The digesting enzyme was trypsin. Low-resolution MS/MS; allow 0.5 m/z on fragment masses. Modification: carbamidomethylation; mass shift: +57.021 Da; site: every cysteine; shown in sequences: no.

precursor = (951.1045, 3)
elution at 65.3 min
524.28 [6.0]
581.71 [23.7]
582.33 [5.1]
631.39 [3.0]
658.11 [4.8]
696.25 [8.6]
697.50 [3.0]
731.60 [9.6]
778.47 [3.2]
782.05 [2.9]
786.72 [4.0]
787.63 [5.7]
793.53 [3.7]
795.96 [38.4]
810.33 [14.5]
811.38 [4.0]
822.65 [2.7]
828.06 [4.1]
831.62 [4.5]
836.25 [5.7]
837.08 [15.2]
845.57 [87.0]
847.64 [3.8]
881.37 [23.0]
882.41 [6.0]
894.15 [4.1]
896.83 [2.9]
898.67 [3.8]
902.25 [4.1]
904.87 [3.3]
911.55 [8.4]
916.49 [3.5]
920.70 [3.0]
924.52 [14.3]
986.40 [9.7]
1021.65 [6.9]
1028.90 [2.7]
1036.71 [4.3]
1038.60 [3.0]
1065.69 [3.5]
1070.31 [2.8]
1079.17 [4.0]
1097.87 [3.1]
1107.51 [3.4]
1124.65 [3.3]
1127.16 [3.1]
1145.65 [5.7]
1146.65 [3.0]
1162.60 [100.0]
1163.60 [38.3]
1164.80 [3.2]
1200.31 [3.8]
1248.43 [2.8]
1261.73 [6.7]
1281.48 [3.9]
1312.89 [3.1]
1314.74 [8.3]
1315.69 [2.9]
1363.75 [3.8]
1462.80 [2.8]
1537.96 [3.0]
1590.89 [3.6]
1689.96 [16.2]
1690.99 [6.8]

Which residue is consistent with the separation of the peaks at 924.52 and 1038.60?
A gap of 114.08 fits asparagine (N), residue mass 114.04.

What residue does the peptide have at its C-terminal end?
Residue: arginine (R).

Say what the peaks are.
524.28 [y4], 581.71 [y11^2], 631.39 [y12^2], 696.25 [y6], 731.60 [b12^2], 778.47 [b7-17], 795.96 [b13^2], 810.33 [y7], 811.38 [y7+i], 845.57 [b14^2], 881.37 [y8], 882.41 [y8+i], 894.15 [b15^2], 924.52 [b8], 986.40 [b17^2], 1038.60 [b9], 1065.69 [y10], 1145.65 [y11-17], 1146.65 [y11-17+i], 1162.60 [y11], 1163.60 [y11+i], 1200.31 [b22^2], 1261.73 [y12], 1312.89 [y23^2], 1314.74 [b11], 1315.69 [b11+i], 1537.96 [y14], 1590.89 [b13], 1689.96 [b14], 1690.99 [b14+i]

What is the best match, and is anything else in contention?
1) ARPYSGYENFEFEVPLAANGDAYDR (0.99)